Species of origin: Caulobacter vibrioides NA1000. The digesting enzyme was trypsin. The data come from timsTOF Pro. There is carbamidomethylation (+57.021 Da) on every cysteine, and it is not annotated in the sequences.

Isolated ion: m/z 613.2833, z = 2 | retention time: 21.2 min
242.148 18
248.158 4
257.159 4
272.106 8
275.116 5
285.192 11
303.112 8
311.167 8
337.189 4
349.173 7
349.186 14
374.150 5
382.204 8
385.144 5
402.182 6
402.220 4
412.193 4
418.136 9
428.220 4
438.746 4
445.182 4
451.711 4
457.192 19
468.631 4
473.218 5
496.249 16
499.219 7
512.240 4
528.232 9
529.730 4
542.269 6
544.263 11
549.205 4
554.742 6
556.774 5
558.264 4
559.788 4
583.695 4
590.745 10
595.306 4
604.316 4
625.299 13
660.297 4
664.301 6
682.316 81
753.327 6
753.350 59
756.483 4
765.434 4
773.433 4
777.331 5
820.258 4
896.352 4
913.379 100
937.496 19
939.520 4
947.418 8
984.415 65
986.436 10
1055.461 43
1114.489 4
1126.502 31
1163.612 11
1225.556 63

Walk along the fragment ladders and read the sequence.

Neutral precursor mass: 1224.552 Da, from m/z 613.2833 at charge 2+.

Here is the y series, read from the C-terminus and starting from water plus a proton (19.018):
y ion 349.186: +330.168 = a gap (residues unknown)
y ion 496.249: +147.063 = F
y ion 625.299: +129.050 = E
y ion 682.316: +57.017 = G
y ion 753.350: +71.034 = A
y ion 913.379: +160.029 = C(+57.02)
y ion 984.415: +71.036 = A
y ion 1055.461: +71.046 = A
y ion 1126.502: +71.041 = A
How far from the last y ion to MH+? 99.06 = V

b series from the N-terminal end, starting value H+ (1.007):
b ion 242.148: +241.141 = perhaps L/I + Q (order unknown)
b ion 473.218: +231.070 = perhaps A + C(+57.02) (order unknown)
b ion 544.263: +71.045 = A

Sequence with mass gaps: VAAACAGEF(330.168 Da).

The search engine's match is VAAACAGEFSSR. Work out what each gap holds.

- SSR: calculated 330.165, observed 330.168
Total: 1224.556 Da calculated, 1224.552 Da from the precursor.

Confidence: 99%
Peaks accounted for:
242.148: b3
303.112: int(AAC)
349.186: y3
374.150: int(AAAC)
418.136: int(CAGE)
457.192: y8^2+
473.218: b5
496.249: y4
528.232: y10^2+
544.263: b6
554.742: y11-H2O^2+
625.299: y5
664.301: y6-H2O
682.316: y6
753.350: y7
896.352: y8-NH3
913.379: y8
984.415: y9
1055.461: y10
1126.502: y11
1225.556: parent